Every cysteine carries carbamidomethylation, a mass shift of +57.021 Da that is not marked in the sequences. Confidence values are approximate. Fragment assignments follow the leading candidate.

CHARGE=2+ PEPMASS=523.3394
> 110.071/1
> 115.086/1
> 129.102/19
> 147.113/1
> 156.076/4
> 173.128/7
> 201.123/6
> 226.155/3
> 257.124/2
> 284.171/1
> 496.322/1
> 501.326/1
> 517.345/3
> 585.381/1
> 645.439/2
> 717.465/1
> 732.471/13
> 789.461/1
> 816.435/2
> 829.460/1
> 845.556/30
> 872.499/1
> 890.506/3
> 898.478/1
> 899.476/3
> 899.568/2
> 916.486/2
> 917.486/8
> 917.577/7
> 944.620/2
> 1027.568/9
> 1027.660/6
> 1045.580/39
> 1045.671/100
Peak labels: y1 +K at 147.113; y4 +LTR at 517.345; y5 +K at 645.439; y6 +S at 732.471; y7 +L at 845.556; y8 +V at 944.620; b2 +TV at 201.123; b8 at 899.568; y1-H2O at 129.102; a2 at 173.128; prec at 1045.671
Best match: TVLSKLTRK, good, 90%; else LSISKNKKK, speculative, 10%
Modifications: none
Theoretical neutral mass: 1044.6655 Da
Error: -1.2 ppm
Share of listed intensity explained: 65%
Backbone bonds with an ion: 6 of 8
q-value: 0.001
Taxon: Homo sapiens
Measured neutral mass: 1044.664 Da

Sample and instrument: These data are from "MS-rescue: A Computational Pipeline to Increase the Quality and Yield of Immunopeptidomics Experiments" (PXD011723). The biological material was derived from Homo sapiens. Detergent lysis, W6/32 anti-HLA class I immunoprecipitation, acid elution, reversed-phase prefractionation pooled into two fractions (odd/even), nano-UPLC-MS/MS on Orbitrap Fusion Lumos, unspecific cleavage, label-free. No protease was used to prepare these peptides. The mass spectrometer used for acquisition was Orbitrap Fusion Lumos.